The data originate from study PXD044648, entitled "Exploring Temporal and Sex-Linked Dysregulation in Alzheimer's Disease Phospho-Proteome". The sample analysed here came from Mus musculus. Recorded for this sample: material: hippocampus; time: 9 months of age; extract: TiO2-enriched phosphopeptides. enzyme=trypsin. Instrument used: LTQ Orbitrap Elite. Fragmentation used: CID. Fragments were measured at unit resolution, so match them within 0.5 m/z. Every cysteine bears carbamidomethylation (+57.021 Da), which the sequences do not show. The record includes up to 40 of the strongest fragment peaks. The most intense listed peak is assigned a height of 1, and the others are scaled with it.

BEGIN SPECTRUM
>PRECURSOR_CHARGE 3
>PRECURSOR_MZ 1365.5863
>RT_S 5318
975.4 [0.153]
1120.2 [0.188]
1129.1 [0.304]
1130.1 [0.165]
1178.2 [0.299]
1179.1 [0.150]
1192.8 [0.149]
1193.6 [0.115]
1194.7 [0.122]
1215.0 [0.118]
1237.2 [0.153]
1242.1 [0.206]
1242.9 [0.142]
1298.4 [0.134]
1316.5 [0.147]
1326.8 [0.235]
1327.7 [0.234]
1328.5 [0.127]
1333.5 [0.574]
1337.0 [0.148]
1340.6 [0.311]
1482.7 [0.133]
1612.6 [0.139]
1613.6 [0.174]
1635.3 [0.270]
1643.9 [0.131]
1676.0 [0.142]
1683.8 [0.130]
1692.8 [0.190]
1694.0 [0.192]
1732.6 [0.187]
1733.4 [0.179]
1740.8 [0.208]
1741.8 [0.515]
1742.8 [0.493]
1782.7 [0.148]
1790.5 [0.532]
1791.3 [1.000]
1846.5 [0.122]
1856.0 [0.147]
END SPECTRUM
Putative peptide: DSALEPVNGEVMDAALKPS[Phospho]LTTEDEDSTS[Phospho]EGLEEDLK [0.10] / DSALEPVNGEVMDAALKPSLTTEDEDS[Phospho]TS[Phospho]EGLEEDLK [0.10] / DSALEPVNGEVMDAALKPS[Phospho]LTTEDEDS[Phospho]TSEGLEEDLK [0.05] / anything else [0.75]
The site of the modification is ambiguous.
Measured neutral mass: 4093.737 Da
Peak assignments under the best match: y_32++ = 1790.5, y_31++ = 1741.8, b_13-NH3 = 1340.6, y_20++ = 1178.2, y_29++ = 1635.3, b_17 = 1740.8, y_21++ = 1242.1, y_33+++ = 1237.2, b_16 = 1612.6, b_15-NH3 = 1482.7